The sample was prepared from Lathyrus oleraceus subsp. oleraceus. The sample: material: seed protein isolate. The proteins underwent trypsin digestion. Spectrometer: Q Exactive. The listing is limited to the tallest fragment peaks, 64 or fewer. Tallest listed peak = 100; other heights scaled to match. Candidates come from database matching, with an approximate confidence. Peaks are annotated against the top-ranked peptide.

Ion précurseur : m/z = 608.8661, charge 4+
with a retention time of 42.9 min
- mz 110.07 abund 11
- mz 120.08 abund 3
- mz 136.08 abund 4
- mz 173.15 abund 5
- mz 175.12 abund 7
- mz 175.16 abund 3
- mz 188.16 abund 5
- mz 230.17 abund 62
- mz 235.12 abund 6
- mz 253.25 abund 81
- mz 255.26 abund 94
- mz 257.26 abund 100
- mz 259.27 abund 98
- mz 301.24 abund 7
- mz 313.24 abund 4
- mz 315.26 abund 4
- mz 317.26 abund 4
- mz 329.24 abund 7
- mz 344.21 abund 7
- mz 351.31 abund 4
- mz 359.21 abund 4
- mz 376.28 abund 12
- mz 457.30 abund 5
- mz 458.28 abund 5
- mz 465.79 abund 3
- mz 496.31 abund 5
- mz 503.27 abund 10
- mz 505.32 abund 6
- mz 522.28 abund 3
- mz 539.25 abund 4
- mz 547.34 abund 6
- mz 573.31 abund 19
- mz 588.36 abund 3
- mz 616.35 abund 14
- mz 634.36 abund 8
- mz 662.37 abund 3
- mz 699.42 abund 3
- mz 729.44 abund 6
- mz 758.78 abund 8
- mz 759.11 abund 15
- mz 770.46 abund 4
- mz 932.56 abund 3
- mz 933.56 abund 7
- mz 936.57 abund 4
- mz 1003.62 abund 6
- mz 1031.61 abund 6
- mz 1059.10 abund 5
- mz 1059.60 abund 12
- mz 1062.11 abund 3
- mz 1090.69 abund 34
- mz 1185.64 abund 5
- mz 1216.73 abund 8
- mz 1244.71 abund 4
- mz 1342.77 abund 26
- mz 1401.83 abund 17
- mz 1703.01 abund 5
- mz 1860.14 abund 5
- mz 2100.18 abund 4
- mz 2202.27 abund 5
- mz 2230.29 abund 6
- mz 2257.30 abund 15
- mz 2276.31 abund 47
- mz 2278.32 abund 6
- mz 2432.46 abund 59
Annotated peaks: 230.17 -> intact tag | 301.24 -> a1 | 329.24 -> b1 | 376.28 -> y1 | 458.28 -> b2 | 465.79 -> b4++ | 496.31 -> y4++ | 505.32 -> y2 | 573.31 -> b3 | 616.35 -> y3-H2O | 634.36 -> y3 | 1003.62 -> a5 | 1031.61 -> b5 | 1090.69 -> y5 | 1342.77 -> b8 | 1401.83 -> y8 | 1860.14 -> y10
Top hit: (+229.16)-VEDK(+229.16)TPVDVK(+229.16)EEK(+229.16)
How sure: 99%
Mods: a TMT 6/10/11-plex tag on the N-terminus, a TMT 6/10/11-plex tag on K4, a TMT 6/10/11-plex tag on K10 and a TMT 6/10/11-plex tag on K13
Chemical formula: C97[13C]16H190N20[15N]4O33
Precursor mass error: +0.3 ppm
Bonds covered: 10 of 12
Neutral mass: 2431.435 Da
Order not fixed by the main ion series: P6-D8